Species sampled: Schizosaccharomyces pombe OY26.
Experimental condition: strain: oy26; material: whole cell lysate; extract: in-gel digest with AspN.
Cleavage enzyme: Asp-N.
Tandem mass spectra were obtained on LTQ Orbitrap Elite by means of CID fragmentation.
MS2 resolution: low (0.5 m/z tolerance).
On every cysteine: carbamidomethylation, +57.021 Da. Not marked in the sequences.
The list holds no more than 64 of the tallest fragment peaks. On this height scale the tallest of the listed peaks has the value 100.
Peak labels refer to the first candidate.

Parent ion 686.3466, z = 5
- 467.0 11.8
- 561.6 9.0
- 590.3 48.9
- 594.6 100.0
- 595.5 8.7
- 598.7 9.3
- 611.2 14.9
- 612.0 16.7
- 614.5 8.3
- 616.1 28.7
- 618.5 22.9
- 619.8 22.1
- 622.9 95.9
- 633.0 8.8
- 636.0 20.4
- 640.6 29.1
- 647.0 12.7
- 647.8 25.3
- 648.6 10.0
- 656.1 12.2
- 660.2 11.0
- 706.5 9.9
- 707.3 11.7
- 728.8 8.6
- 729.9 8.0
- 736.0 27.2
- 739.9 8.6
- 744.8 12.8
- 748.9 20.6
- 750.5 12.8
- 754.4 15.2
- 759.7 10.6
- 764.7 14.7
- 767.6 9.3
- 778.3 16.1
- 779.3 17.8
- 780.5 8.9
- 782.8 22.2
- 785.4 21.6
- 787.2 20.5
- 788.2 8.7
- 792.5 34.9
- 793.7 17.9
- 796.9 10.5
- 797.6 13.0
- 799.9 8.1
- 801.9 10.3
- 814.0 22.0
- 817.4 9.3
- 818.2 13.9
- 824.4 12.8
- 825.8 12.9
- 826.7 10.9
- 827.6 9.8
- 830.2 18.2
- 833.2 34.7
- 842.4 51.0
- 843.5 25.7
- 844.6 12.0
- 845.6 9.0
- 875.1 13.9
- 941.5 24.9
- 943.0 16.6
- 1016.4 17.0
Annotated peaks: y7 = 785.4, y8 = 842.4, y9 = 941.5, y24(3+) = 833.2, b18(3+) = 622.9, b22(3+) = 792.5, y8 iso1 = 843.5
Best candidate: DKAKESCLGSFSSPSVNARTHNLVGTFKFVSG
Estimated probability: 90%
PTMs: only the fixed ones
Matched intensity: 24%
Source protein: Probable mitochondrial import receptor subunit tom70 (tom70, O14217)
Protein positions: 330-361
Protein's organism: Schizosaccharomyces pombe
Neutral mass: 3426.697 Da
Order taken from the database: D1-L8, G9-A18, R19-N22, T26-G32